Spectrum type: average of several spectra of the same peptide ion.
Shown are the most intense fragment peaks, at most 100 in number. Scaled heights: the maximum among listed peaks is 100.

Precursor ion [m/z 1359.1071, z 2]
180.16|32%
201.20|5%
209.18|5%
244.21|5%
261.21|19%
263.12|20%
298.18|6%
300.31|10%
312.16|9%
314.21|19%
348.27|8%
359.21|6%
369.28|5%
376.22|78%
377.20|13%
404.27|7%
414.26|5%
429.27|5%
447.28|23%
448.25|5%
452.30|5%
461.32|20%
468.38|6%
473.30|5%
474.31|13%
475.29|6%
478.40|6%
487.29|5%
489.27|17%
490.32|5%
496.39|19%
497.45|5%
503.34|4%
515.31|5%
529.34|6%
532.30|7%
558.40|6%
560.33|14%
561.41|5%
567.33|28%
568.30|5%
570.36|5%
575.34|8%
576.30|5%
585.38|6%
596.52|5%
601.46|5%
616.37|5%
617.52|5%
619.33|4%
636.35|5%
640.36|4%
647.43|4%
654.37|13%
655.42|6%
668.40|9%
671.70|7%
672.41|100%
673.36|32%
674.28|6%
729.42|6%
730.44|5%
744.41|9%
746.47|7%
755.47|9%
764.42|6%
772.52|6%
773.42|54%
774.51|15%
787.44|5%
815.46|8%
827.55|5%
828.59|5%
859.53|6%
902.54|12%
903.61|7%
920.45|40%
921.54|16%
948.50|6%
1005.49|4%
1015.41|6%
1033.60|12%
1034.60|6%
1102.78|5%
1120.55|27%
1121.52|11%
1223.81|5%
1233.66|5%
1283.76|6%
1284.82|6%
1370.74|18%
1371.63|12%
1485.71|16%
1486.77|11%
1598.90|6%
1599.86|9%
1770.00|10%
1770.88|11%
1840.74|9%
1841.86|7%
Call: IM[Oxidation]DIASTEAGNIDSYSIFTPTC[Carbamidomethyl]HAS
P(correct): 99%
Also possible: none found
Backbone bonds with an ion: 20 of 24
Annotation: b2-NH3+ (244.21), b2+ (261.21), y3+ (314.21), a3+ (348.27), b3-NH3+ (359.21), b3+ (376.22), b3+ isotope (377.20), a4+ (461.32), y4+ (474.31), b4+ (489.27), b4+ isotope (490.32), a5+ (532.30), b5+ (560.33), b5+ isotope (561.41), y5+ (575.34), a6+ (619.33), b6+ (647.43), y6-H2O+ (654.37), y6-H2O+ isotope (655.42), y6+ (672.41), y6+ isotope (673.36), y7-H2O+ (755.47), y7+ (773.42), y7+ isotope (774.51), b8-H2O+ (859.53), y8-H2O+ (902.54), y8-H2O+ isotope (903.61), y8+ (920.45), y8+ isotope (921.54), b9+ (948.50), b10+ (1005.49), y9+ (1033.60), y9+ isotope (1034.60), y10+ (1120.55), y10+ isotope (1121.52), y11+ (1283.76), y11+ isotope (1284.82), y12+ (1370.74), y12+ isotope (1371.63), y13+ (1485.71), y13+ isotope (1486.77), y14+ (1598.90), y16+ (1770.00), y16+ isotope (1770.88), y17+ (1840.74), y17+ isotope (1841.86)

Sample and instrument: Species of origin: Zea mays. Precursor fragmentation: HCD. Fragment masses are of low resolution, good to about 0.5 m/z.